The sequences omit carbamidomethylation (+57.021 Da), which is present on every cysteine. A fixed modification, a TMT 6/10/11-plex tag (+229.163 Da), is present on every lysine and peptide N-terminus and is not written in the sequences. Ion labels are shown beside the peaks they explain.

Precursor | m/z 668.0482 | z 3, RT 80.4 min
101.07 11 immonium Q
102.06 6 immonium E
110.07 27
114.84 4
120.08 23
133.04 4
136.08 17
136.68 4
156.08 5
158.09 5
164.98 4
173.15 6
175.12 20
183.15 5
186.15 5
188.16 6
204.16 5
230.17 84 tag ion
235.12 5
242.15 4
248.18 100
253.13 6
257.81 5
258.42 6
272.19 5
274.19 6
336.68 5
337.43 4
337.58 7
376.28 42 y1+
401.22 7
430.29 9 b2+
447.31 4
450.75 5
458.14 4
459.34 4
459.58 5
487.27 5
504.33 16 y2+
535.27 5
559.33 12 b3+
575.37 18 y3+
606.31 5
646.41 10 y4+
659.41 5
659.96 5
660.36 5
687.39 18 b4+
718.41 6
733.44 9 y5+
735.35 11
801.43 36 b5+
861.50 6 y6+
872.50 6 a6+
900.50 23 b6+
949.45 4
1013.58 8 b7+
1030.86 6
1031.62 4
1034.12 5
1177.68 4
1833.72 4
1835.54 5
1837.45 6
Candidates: {"TVEQNVLQQSAAQK": "near certain, 99%"}
Molecular formula: C80[13C]8H150N22[15N]2O28 | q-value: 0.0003 | From protein: Ubiquitin carboxyl-terminal hydrolase 25 (Usp25, P57080) | Organism: Mus musculus | Precursor neutral mass: 2001.123 Da | Order not fixed by the main ion series: T1-V2

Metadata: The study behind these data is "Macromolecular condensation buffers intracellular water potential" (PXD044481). Biological source: Mus musculus. Experimental condition: material: primary lung fibroblasts; tmt channels: control, hypoosmotic, hyperosmotic, low temperature, high temperature (duplicates) mixed in one run. Cleaved with trypsin. Setup: Q Exactive, HCD.